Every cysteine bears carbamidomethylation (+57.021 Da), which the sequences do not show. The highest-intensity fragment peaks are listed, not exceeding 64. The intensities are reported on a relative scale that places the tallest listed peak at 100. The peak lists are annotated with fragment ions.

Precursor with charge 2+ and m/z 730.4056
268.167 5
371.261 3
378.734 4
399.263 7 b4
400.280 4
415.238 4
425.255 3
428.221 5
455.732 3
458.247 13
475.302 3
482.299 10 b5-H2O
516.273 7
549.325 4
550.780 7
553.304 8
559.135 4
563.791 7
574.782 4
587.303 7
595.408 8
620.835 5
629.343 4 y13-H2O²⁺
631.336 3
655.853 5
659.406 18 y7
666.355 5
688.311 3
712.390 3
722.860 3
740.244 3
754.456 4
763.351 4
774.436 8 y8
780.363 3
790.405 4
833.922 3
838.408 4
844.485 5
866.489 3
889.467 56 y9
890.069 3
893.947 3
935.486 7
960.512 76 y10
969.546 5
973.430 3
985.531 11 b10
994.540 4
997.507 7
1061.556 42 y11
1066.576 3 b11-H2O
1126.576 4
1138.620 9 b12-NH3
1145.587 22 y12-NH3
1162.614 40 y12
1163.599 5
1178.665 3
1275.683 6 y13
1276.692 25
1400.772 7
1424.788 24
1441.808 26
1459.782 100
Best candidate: IALTTAN[+0.9840]DALVASAK
Confidence: 99%
Monoisotopic mass: 1458.7930 Da
Backbone bonds with an ion: 8 of 14
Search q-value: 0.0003
Order not fixed by the main ion series: I1-A2, A9-L10, V11-K15

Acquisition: The material is from Phytophthora nicotianae. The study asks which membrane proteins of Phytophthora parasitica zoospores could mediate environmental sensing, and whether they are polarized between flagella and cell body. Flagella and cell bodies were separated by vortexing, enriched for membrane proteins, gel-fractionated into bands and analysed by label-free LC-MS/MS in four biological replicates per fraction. Recorded for this sample: material: zoospore flagella membrane fraction; time: zoospore stage; medium: V8 liquid medium, then 2% water agar for 7 days, zoospores released in water; extract: membrane-enriched (Mem-PER), SDS-PAGE gel band in-gel tryptic digest. The peptides result from digestion with trypsin. The instrument was timsTOF Pro.